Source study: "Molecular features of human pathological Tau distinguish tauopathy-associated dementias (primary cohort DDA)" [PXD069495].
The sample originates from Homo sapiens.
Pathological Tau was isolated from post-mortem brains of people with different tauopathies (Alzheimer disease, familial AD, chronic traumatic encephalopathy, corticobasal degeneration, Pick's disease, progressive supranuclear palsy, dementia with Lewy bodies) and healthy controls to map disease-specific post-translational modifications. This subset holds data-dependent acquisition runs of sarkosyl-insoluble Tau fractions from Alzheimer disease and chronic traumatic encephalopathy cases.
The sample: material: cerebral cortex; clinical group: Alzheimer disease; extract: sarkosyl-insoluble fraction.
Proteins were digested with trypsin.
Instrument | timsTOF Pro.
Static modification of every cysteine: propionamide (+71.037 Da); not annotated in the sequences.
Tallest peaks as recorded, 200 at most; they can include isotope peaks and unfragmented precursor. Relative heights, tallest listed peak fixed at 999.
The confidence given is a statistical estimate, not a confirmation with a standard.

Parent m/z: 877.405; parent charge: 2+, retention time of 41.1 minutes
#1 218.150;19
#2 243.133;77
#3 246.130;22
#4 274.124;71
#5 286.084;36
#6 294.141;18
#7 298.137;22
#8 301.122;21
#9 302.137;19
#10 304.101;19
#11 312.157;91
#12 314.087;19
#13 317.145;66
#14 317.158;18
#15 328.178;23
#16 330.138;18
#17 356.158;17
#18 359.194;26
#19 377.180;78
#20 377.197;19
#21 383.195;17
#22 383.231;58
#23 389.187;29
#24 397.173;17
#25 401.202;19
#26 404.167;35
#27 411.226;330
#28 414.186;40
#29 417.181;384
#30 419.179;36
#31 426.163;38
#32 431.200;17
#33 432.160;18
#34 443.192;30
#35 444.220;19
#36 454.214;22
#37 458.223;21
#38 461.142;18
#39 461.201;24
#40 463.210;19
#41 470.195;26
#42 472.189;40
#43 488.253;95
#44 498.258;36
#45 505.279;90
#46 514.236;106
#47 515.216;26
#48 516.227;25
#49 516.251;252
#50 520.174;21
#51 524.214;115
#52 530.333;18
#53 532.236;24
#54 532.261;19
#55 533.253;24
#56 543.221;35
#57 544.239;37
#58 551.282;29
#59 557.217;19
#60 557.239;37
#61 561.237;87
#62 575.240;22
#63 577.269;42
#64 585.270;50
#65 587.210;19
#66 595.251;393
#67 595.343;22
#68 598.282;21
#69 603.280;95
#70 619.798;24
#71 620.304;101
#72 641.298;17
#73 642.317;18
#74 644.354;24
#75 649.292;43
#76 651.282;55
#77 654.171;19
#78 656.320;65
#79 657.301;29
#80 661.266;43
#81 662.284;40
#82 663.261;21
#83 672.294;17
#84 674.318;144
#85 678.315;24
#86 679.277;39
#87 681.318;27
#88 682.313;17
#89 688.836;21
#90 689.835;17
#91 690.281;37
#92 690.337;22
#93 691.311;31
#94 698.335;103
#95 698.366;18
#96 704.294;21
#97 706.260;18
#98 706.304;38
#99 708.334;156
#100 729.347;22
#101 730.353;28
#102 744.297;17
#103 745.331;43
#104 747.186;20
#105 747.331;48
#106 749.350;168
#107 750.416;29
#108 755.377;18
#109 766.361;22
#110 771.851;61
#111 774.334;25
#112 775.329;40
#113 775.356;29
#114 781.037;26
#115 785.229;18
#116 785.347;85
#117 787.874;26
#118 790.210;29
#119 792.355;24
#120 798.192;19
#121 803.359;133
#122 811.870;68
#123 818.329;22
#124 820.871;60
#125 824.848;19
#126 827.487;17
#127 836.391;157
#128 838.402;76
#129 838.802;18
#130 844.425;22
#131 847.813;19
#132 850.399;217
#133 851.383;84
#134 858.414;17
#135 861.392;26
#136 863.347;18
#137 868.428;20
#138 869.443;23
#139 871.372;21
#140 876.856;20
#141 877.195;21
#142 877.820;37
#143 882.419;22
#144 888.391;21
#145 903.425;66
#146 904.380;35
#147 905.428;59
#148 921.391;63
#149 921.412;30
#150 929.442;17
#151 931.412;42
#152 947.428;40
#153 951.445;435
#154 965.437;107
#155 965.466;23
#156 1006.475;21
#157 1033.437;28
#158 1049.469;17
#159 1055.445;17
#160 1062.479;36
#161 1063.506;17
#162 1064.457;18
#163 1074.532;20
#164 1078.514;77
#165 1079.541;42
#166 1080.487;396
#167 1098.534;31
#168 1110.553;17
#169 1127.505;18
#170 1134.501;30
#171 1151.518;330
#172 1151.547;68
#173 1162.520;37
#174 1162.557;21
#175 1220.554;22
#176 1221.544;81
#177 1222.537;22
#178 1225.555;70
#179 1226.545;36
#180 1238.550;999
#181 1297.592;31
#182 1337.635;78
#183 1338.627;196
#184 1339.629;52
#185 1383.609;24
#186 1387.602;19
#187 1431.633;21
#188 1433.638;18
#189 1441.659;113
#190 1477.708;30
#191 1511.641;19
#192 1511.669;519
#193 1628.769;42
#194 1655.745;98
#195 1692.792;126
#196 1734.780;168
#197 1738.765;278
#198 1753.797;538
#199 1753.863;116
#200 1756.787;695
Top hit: IECVSAETTEDCIAK
Confidence: very strong, 99%
PTMs: only the fixed ones
Source protein: Serotransferrin (TF, P02787)
Residues: 385-399
Organism: Homo sapiens
Precursor neutral mass: 1752.795 Da
Order not shown by the fragments: C12-I13, A14-K15
Peak annotations: 218.15: y2+, 505.28: y4+, 620.30: y5+, 749.35: y6+, 850.40: y7+, 951.45: y8+, 1080.49: y9+, 1151.52: y10+, 1238.55: y11+, 1337.64: y12+, 1511.67: y13+, 820.87: y14++, 243.13: b2+, 417.18: b3+, 516.25: b4+, 603.28: b5+, 674.32: b6+, 803.36: b7+, 1134.50: b10+, 488.25: y4-NH3+, 1062.48: y9-H2O+, 532.24: y9-NH3++, 1220.55: y11-H2O+, 1221.54: y11-NH3+, 747.33: y13-H2O++, 585.27: b5-H2O+, 785.35: b7-H2O+, 389.19: a3+, 1753.80: p+, 274.12: internal CV, 302.14: internal AET, 520.17: internal TEDC